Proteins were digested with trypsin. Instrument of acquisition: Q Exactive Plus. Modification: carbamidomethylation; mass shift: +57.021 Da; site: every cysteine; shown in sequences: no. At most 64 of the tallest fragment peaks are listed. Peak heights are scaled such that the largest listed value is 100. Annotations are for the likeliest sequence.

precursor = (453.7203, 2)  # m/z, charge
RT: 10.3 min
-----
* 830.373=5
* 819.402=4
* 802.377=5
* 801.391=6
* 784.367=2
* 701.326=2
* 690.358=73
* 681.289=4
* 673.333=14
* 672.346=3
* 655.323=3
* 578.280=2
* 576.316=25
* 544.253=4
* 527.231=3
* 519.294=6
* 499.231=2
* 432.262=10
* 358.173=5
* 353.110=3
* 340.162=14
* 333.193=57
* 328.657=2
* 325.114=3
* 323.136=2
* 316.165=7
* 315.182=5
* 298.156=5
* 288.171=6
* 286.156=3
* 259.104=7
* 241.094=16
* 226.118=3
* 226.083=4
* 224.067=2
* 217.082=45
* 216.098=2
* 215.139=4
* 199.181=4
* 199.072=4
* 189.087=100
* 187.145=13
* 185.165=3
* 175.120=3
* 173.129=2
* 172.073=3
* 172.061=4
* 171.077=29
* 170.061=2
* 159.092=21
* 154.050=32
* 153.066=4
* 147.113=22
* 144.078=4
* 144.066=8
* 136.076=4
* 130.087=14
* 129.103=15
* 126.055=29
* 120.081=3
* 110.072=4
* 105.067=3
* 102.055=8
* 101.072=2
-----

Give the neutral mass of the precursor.
905.426 Da, from (m/z − 1.00728) × 2.

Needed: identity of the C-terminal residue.
K, lysine.

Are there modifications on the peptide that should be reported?
Modifications to report: none.

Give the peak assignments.
ion	m/z
y1	147.113
y2	333.193
y3	432.262
y4	519.294
y5	576.316
y6	690.358
y7	819.402
b2	217.082
y1-H2O	129.103
y1-NH3	130.087
y2-H2O	315.182
y2-NH3	316.165
y6-H2O	672.346
y6-NH3	673.333
y7-H2O	801.391
y7-NH3	802.377
b2-H2O	199.072
a2	189.087
NG-CO internal	144.078
NG internal	172.073
NGS-H2O internal	241.094
NGS internal	259.104
VW internal	286.156
NGSV internal	358.173
immonium E	102.055
immonium W	159.092

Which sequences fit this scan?
SENGSVWK (confidence 99%)